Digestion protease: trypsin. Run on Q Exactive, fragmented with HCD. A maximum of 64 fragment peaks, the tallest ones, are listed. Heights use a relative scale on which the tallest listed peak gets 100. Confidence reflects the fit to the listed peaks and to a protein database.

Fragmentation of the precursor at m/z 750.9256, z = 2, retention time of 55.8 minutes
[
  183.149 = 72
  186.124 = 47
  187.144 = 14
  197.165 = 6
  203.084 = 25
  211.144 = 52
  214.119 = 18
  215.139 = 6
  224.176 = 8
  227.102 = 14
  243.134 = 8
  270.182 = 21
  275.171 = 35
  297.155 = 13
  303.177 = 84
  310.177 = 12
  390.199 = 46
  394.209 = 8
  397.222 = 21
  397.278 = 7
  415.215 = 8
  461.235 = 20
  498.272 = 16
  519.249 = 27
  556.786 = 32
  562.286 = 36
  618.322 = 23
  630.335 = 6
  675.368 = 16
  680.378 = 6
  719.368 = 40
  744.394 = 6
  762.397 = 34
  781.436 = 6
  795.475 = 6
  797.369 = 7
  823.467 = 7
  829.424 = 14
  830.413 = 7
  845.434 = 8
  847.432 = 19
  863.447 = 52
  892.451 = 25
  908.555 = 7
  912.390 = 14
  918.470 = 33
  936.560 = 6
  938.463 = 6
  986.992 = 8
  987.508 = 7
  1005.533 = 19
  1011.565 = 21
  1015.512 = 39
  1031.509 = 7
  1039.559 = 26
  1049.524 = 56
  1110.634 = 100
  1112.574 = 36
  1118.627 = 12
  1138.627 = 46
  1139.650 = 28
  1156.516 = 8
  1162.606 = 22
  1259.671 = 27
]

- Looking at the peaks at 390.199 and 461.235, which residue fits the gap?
  That is a gap of 71.036, so it matches alanine (A) (residue mass 71.037).

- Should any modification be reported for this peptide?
  Yes, the peptide bears deamidation on N11.

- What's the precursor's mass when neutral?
  A neutral mass of 1499.837 Da follows from (m/z − 1.00728) × 2.

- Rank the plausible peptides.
  KLPLWTSLTAN(deam)GAK (prob. 0.98)

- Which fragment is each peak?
  y10	1049.524
y9	863.447
y4	390.199
y6	562.286
y3	275.171
y8	762.397
y12	1259.671
y11	1162.606
internal PLW	397.222
y5	461.235
y7	675.368
internal PLWT	498.272
y9-H2O	845.434
b2-H2O	224.176
y10-H2O	1031.509
y12^2+	630.335
y8-H2O	744.394

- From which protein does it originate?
  Uncharacterized protein (LMXM_13_1050, E9APC9), residues 150 to 163.

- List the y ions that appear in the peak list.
  y3, y4, y5, y6, y7, y8, y9, y10, y11 and y12.

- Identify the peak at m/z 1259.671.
  Ion y12 is the peak at m/z 1259.671: the last 12 residues (PLWTSLTANGAK), charge 1+.

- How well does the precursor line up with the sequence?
  The mass error is +1.2 ppm, as the calculated m/z is 750.9247.